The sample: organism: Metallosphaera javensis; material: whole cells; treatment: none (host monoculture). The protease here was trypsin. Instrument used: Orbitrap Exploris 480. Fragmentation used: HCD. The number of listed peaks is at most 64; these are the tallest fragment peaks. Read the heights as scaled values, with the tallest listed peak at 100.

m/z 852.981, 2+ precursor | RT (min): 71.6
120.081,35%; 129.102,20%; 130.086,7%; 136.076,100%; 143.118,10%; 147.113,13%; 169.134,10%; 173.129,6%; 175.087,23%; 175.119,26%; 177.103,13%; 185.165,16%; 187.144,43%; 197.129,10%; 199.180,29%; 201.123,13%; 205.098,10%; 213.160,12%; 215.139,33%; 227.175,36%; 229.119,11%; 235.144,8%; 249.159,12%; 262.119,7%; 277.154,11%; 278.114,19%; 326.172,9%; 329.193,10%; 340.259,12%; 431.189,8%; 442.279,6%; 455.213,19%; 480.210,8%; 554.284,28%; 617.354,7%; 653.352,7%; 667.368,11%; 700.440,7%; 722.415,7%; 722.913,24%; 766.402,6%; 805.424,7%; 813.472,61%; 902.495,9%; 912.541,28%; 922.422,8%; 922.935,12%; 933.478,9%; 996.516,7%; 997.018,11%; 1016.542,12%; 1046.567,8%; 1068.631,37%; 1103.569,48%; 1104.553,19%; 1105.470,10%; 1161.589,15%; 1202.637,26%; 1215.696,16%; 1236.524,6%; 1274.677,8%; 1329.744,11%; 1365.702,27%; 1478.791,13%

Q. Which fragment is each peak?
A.
  175.119 y1 +R
  700.440 y6
  902.495 y8 +SD
  1016.542 y9 +N
  1103.569 y10 +S
  1202.637 y11 +V
  1365.702 y12 +Y
  1478.791 y13 +I
  227.175 b2 +LI
  340.259 b3 +I
  199.180 a2
  136.076 imm. Y

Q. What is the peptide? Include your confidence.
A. LIIYVSNSDELGILR
Estimated confidence: 99%
Could also be: -